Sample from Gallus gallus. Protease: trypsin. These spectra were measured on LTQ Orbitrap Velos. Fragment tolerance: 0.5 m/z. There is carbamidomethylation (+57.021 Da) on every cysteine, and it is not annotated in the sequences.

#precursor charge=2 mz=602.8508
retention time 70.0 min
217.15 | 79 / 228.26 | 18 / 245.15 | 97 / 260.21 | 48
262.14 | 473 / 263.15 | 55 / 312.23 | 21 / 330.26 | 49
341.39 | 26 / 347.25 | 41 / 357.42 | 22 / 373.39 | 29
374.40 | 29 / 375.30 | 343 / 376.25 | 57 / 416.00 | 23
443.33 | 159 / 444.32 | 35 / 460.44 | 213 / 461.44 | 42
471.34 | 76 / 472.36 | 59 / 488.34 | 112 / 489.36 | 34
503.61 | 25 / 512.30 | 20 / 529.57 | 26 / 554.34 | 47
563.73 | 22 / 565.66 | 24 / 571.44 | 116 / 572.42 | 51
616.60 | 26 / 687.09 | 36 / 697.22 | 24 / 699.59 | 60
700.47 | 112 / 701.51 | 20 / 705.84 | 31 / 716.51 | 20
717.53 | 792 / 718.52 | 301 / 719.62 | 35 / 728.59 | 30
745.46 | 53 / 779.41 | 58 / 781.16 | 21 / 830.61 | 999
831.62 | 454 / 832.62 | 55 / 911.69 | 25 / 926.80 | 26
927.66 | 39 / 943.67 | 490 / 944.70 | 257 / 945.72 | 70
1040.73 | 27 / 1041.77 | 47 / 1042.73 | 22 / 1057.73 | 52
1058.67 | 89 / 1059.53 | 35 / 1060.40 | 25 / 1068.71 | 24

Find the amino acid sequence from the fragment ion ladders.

The precursor's neutral mass is 1203.687 Da, given m/z 602.8508 and charge 2+.

y ladder from the C-terminus, baseline water + proton = 19.018:
y2 260.21: +241.19 = a gap that could be K/Q + L/I
y3 373.39: +113.18 = L/I
y4 460.44: +87.05 = S
y6 717.53: +257.09 = a gap that could be A + W, or C(+57.02) + P, or E + K/Q, or R + T
y7 830.61: +113.08 = L/I
y8 943.67: +113.06 = L/I
y9 1057.73: +114.06 = N
MH+ exceeds the last y ion by 146.96, corresponding to F

Take a proton (1.007) as the start and read the b series from the N-terminus:
b2 262.14: +261.13 = a gap that could be C(+57.02) + T, or F + N, or M(+15.99) + N
b3 375.30: +113.16 = L/I
b4 488.34: +113.04 = L/I
b6 745.46: +257.12 = a gap that could be A + W, or C(+57.02) + P, or E + K/Q, or R + T
b 1058.67: +313.21 = an unassigned stretch
The whole peptide (MH+ - H2O) lies 128.01 above the last b ion, matching K/Q

Given the precursor mass, the b ion at 1058.67 and the y ion at 260.21 break bonds that are 113.18 apart: L/I

Putting the steps together: FNLL[257.12 Da]SLL(K/Q). This is not a full sequence. L is written for L/I.

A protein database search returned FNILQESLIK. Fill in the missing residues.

Gap 257.12 -> QE (257.101)
The peptide's calculated mass is 1203.686 Da.

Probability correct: 0.99
Annotation: b2-NH3 (245.15); y2 (260.21); b2 (262.14); a3 (347.25); b3-H2O (357.42); y3 (373.39); b3 (375.30); b3 isotope (376.25); y4-NH3 (443.33); y4-NH3 isotope (444.32); y4 (460.44); y4 isotope (461.44); b4-NH3 (471.34); b4 (488.34); b4 isotope (489.36); y5-H2O (571.44); y6-H2O (699.59); y6-NH3 (700.47); y6-NH3 isotope (701.51); y6 (717.53); y6 isotope (718.52); b6 (745.46); y7 (830.61); y7 isotope (831.62); b8-H2O (927.66); y8 (943.67); y8 isotope (944.70); y9 (1057.73); b9 (1058.67); b9 isotope (1059.53)